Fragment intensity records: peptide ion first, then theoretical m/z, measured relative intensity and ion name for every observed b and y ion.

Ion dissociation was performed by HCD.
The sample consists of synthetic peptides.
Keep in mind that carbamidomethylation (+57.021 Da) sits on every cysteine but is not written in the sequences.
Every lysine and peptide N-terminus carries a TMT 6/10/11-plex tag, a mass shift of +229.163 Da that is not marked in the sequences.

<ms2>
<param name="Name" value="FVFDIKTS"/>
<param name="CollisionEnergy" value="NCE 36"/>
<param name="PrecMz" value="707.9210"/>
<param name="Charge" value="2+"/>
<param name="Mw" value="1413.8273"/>
<mz>377.239 476.307 564.355 604.876 623.375 655.400 677.440 738.402 792.466 851.486 939.535 1038.603</mz>
<rel>45 32 25 24 13 7 61 100 16 23 36 30</rel>
<label>"b1+" "b2+" "y3+" "b6++" "b3+" "b7++" "y4+" "b4+" "y5+" "b5+" "y6+" "y7+"</label>
</ms2>

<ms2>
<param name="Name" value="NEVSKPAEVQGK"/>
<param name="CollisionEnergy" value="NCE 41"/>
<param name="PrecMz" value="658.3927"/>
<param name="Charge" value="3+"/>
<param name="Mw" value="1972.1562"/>
<mz>344.213 376.276 433.297 473.256 479.282 508.811 557.337 561.356 572.324 592.856 657.377 659.356 660.424 701.427 706.911 750.961 770.940 789.467 799.451 815.482 860.504 957.557 1016.614 1313.747</mz>
<rel>79 38 58 66 4 38 7 45 39 19 57 22 35 17 12 8 11 16 6 7 26 100 9 7</rel>
<label>"b1+" "y1+" "y2+" "b2+" "y7++" "b5++" "b6++" "y3+" "b3+" "b7++" "b8++" "b4+" "y4+" "y9++" "b9++" "y10++" "b10++" "y5+" "b11++" "y11++" "y6+" "y7+" "b5+" "b8+"</label>
</ms2>

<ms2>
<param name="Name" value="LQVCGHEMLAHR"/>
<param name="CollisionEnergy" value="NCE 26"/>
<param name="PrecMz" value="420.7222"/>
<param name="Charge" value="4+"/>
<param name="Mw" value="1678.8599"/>
<mz>156.593 175.119 192.111 298.485 312.178 314.173 317.492 343.254 370.836 383.215 403.859 447.224 462.750 471.313 475.735 496.299 527.271 555.750 570.381 592.791 605.284 627.340 649.333 756.382 787.433 893.441 950.463</mz>
<rel>9 25 4 5 33 2 2 35 7 45 3 25 7 83 41 17 48 100 19 26 28 17 8 24 3 3 3</rel>
<label>"y2++" "y1+" "y3++" "y7+++" "y2+" "y5++" "y8+++" "b1+" "y9+++" "y3+" "y10+++" "y7++" "b6++" "b2+" "y8++" "y4+" "b7++" "y9++" "b3+" "b8++" "y10++" "y5+" "b9++" "y6+" "b5+" "y7+" "y8+"</label>
</ms2>

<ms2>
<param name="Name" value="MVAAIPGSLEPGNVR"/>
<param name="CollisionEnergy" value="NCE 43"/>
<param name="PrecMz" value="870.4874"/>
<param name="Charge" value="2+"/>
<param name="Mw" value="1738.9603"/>
<mz>175.119 274.187 361.211 388.230 445.252 460.279 531.316 542.305 602.353 671.347 715.437 784.431 871.463 928.485 1025.537 1138.621 1209.659 1280.696 1379.764</mz>
<rel>34 8 95 3 3 63 100 78 79 2 19 2 1 2 19 2 3 4 2</rel>
<label>"y1+" "y2+" "b1+" "y3+" "y4+" "b2+" "b3+" "y5+" "b4+" "y6+" "b5+" "y7+" "y8+" "y9+" "y10+" "y11+" "y12+" "y13+" "y14+"</label>
</ms2>

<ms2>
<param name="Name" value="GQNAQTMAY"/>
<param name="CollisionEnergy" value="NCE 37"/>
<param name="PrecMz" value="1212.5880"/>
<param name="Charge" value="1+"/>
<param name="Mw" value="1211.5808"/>
<mz>287.192 415.250 529.293 600.330 728.389 829.437 960.477 1031.514</mz>
<rel>38 51 100 65 91 57 21 9</rel>
<label>"b1+" "b2+" "b3+" "b4+" "b5+" "b6+" "b7+" "b8+"</label>
</ms2>

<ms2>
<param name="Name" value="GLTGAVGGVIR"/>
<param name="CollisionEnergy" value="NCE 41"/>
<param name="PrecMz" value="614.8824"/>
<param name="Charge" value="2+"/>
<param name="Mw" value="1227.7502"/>
<mz>175.119 287.192 288.203 364.724 387.271 400.276 444.293 501.314 558.345 600.383 629.382 671.420 728.441 785.472 829.489 842.493 941.562 942.573</mz>
<rel>100 43 11 7 2 24 5 27 34 9 83 5 46 27 25 85 21 16</rel>
<label>"y1+" "b1+" "y2+" "y8++" "y3+" "b2+" "y4+" "y5+" "b4+" "y6+" "b5+" "y7+" "y8+" "b7+" "y9+" "b8+" "b9+" "y10+"</label>
</ms2>

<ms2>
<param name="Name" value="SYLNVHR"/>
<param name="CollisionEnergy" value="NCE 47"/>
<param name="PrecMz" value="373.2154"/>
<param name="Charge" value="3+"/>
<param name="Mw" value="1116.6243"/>
<mz>156.593 175.119 312.178 317.202 411.246 480.266 525.289 593.350</mz>
<rel>5 51 16 100 5 31 4 4</rel>
<label>"y2++" "y1+" "y2+" "b1+" "y3+" "b2+" "y4+" "b3+"</label>
</ms2>

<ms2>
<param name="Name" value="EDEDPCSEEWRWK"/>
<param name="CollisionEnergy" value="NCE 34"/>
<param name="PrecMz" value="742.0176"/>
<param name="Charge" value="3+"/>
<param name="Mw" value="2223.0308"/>
<mz>359.213 376.276 452.771 474.240 517.293 562.355 603.282 625.330 705.345 718.309 753.872 811.385 815.362 831.849 875.906 933.420 975.393 1191.467 1320.510</mz>
<rel>5 8 20 10 7 11 4 2 1 64 100 2 1 3 4 2 1 1 2</rel>
<label>"b1+" "y1+" "y4++" "b2+" "y5++" "y2+" "b3+" "y7++" "y8++" "b4+" "y9++" "y10++" "b5+" "b11++" "y11++" "y12++" "b6+" "b8+" "b9+"</label>
</ms2>

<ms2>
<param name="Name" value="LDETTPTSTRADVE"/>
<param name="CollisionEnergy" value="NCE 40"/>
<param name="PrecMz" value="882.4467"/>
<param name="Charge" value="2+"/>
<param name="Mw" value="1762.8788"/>
<mz>148.060 247.129 343.254 458.281 488.241 587.324 589.294 666.354 688.371 690.342 701.872 759.386 777.374 789.419 808.920 878.421 975.474 987.520 1074.552 1076.522 1177.570 1306.612 1421.639</mz>
<rel>6 6 37 100 1 40 7 12 35 6 4 54 7 60 4 3 24 8 4 7 15 18 7</rel>
<label>"y1+" "y2+" "b1+" "b2+" "y9++" "b3+" "y5+" "b10++" "b4+" "y6+" "b11++" "b12++" "y7+" "b5+" "b13++" "y8+" "y9+" "b7+" "b8+" "y10+" "y11+" "y12+" "y13+"</label>
</ms2>